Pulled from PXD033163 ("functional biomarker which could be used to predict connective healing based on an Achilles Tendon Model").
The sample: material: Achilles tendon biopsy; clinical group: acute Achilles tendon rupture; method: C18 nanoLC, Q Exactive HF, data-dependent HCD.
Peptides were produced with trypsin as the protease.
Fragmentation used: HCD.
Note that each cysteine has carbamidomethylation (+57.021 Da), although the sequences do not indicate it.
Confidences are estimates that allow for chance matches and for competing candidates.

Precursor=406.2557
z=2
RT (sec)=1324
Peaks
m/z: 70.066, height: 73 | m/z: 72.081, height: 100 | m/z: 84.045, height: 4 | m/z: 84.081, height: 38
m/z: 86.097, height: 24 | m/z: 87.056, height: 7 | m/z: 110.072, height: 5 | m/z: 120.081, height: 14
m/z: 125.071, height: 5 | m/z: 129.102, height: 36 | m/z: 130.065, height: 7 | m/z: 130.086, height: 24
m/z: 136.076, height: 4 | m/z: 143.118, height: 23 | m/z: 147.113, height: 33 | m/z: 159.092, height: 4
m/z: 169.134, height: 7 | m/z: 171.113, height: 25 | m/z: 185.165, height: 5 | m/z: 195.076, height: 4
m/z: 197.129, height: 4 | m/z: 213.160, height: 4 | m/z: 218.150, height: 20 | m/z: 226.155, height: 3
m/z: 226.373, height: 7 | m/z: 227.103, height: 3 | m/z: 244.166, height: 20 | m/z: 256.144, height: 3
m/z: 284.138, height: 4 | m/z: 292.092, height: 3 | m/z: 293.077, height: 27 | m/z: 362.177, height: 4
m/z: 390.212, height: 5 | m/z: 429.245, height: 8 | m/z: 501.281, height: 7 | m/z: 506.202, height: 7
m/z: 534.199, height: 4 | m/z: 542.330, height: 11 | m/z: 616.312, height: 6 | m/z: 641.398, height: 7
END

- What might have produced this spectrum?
  GIVPNLAK, 0.95

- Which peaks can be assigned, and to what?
  70.066  immonium P
72.081  immonium V
84.081  immonium K-NH3
86.097  immonium L/I
87.056  immonium N
129.102  y1-H2O
130.086  y1-NH3
143.118  a2
147.113  y1
169.134  VP-CO internal
171.113  b2
185.165  IV-CO internal
197.129  VP internal
213.160  IV internal
218.150  y2
542.330  y5
641.398  y6

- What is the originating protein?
  Uncharacterized protein KIAA1958 (KIAA1958, Q8N8K9), residues 680 to 687.

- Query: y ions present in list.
  y1, y2, y5 and y6.

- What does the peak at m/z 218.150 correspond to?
  m/z 218.150 is y2: the last 2 residues (AK), charge 1+.

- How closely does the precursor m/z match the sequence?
  Calculated m/z: 406.2554; error: +0.6 ppm.